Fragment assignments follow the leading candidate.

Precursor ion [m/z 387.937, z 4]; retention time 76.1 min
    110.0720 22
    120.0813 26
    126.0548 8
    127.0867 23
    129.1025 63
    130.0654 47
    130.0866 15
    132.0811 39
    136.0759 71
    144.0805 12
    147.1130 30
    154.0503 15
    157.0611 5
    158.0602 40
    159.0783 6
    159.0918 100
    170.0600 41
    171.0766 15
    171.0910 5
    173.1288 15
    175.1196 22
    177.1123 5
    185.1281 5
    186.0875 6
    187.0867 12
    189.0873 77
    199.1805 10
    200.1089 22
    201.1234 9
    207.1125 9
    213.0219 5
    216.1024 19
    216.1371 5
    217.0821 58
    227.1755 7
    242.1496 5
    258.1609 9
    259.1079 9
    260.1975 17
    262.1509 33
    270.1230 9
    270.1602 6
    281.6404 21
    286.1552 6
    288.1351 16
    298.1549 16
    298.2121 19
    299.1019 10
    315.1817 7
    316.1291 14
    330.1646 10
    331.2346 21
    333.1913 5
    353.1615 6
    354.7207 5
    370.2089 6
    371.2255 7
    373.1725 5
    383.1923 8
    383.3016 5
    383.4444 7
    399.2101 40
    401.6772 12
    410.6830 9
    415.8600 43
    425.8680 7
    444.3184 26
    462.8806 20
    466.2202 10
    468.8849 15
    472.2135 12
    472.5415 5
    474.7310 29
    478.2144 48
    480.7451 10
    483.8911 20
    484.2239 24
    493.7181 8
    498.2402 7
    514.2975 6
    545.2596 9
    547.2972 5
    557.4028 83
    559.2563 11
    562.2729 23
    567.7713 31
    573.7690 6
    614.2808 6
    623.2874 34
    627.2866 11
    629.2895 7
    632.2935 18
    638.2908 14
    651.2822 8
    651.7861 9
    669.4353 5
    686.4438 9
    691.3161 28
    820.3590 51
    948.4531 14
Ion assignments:
ion	m/z
y1 +R	175.1196
y2 +S	262.1509
y3 +H	399.2101
y3^2	200.1089
y4 +Y	562.2729
y4^2	281.6404
y5 +E	691.3161
y6 +E	820.3590
y6^2	410.6830
y7 +K	948.4531
y7^2	474.7310
y8^2 +W	567.7713
y9^2 +E	632.2935
y10^3 +W	483.8911
b2 +VW	286.1552
y6-18^2	401.6772
y7-17^2	466.2202
y8-17^2	559.2563
y9-18^2	623.2874
a2	258.1609
immonium H	110.0720
immonium Y	136.0759
immonium W	159.0918
y10^3 isotope	484.2239
ID: VWEWKEEYHSR - 0.99
Modifications: none; Formula: C72H97N19O20; Theoretical neutral mass: 1547.7157 Da; Matched intensity: 35%; Bonds covered: 10 of 10; Source protein: Valine--tRNA ligase, mitochondrial (VAS1, P07806); Precursor neutral mass: 1547.719 Da

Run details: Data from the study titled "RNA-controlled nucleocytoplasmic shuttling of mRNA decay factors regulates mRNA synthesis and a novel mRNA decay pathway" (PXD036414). Taxon: Saccharomyces cerevisiae. Experimental condition: treatment: anti-FLAG pull-down (bait Xrn1-FLAG); extract: SDS-PAGE in-gel tryptic digest. Protease used: trypsin. Acquired on Q Exactive with HCD.